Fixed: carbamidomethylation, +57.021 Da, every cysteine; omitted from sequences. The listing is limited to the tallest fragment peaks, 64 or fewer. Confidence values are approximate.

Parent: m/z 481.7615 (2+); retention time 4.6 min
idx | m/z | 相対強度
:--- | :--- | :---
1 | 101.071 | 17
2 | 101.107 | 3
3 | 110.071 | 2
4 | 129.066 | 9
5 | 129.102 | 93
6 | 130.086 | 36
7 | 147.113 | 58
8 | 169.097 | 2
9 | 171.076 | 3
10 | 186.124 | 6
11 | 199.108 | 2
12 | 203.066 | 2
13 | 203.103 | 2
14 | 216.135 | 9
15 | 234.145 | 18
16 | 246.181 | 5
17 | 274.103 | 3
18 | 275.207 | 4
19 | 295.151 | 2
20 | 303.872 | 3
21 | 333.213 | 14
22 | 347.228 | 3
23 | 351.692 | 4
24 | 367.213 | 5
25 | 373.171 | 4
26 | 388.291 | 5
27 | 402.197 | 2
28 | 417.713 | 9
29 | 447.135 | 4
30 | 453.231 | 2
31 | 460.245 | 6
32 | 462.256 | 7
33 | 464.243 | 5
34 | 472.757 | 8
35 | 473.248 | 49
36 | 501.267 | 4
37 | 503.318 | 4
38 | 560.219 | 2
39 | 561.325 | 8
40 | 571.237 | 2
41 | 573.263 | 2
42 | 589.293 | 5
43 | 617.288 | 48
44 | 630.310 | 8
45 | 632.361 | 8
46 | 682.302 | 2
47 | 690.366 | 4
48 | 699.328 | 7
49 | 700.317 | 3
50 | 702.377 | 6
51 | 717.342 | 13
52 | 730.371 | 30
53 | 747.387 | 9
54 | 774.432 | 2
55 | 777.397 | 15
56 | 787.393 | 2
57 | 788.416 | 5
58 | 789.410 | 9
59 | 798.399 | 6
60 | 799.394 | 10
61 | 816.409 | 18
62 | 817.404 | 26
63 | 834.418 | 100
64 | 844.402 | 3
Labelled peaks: y1 +K = 147.113 | y2 +V = 246.181 | y3 +S = 333.213 | y4 +E = 462.256 | y5 +V = 561.325 | y6 +E = 690.366 | y7 +S = 777.397 | y8 +G = 834.418 | y8(2+) = 417.713 | b2 +KG = 186.124 | b4 +SE = 402.197 | b5 +V = 501.267 | b6 +E = 630.310 | b7 +S = 717.342 | b8 +V = 816.409 | y1-H2O = 129.102 | y1-NH3 = 130.086 | b2-NH3 = 169.097 | b7-H2O = 699.328 | b7-NH3 = 700.317 | b8-H2O = 798.399 | a1 = 101.107 | a8 = 788.416 | p-H2O(2+) = 472.757 | p-NH3(2+) = 473.248 | GSE internal = 274.103 | GSEV internal = 373.171
Candidate: KGSEVESVK - 0.99
Elemental formula: C40H71N11O16
Calculated monoisotopic mass: 961.5080 Da
Precursor mass error: +0.4 ppm
Matched intensity: 64%
Bonds covered: 8 of 8
Neutral mass: 961.508 Da
Order not shown by the fragments: none
Probable second peptide in the scan: TERTEISK, 2+, precursor 482.26. Ions: y2 = 234.145 | y3 = 347.228 | b5 = 617.288 | b6 = 730.371 | b7 = 817.404

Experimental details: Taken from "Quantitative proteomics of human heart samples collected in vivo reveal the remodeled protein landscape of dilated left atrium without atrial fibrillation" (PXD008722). Sample from Homo sapiens. The protease used was trypsin. Note that the data were acquired on Q Exactive with HCD fragmentation.